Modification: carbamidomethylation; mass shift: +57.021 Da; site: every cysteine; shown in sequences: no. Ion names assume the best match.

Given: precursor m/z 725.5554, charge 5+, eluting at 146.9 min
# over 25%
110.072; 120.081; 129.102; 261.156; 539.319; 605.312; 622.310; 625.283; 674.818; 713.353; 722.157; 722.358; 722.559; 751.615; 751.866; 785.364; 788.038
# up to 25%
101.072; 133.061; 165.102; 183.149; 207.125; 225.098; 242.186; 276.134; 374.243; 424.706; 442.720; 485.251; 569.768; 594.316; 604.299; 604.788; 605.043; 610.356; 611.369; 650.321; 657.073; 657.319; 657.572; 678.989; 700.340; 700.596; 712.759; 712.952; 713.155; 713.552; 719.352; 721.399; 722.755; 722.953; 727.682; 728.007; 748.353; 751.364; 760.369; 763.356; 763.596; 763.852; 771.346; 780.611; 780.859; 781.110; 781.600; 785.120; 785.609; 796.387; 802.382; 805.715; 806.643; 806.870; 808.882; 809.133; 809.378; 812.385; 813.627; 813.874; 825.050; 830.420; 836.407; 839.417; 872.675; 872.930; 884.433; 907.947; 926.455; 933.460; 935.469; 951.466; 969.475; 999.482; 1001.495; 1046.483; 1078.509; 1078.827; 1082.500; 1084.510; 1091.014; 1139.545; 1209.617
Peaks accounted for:
y1 133.06
y2 261.16
y3 374.24
y6 721.40
y8 999.48
y10 1209.62
y10(2+) 605.31
y14(2+) 839.42
y15(2+) 907.95
y16(2+) 951.47
b2 225.10
b4 485.25
b5 622.31
b7(2+) 424.71
b11(2+) 625.28
b12(2+) 674.82
b13(2+) 748.35
b14(2+) 812.39
b19(2+) 1091.01
b19(3+) 727.68
b20(2+) 1139.55
b21(3+) 805.72
b27(3+) 1046.48
y14-18(2+) 830.42
b5-18 604.30
b19-17(2+) 1082.50
a5 594.32
p-64(5+) 712.76
LK internal 242.19
FQ internal 276.13
imm(Q) 101.07
imm(H) 110.07
imm(F) 120.08
Peptide matches: {"HSLFHPEDTGQVFQVSHSFPHPLYDM[Oxidation]SLLKN": "near certain"}
Mods: oxidation on M26
Share of listed intensity explained: 37%
Backbone bonds with an ion: 20 of 30
Neutral mass: 3622.741 Da
Stretches of unproven order: H1-S2, L3-F4, P6-E7, D8-Q11, S18-F19, P22-L23, Y24-D25, M26-S27

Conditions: Origin (species): Homo sapiens. The sample: material: FFPE prostate tissue; extract: whole cell protein extract; method: super-SILAC spike-in, SAX fractionation, Q Exactive. Precursor fragmentation: HCD.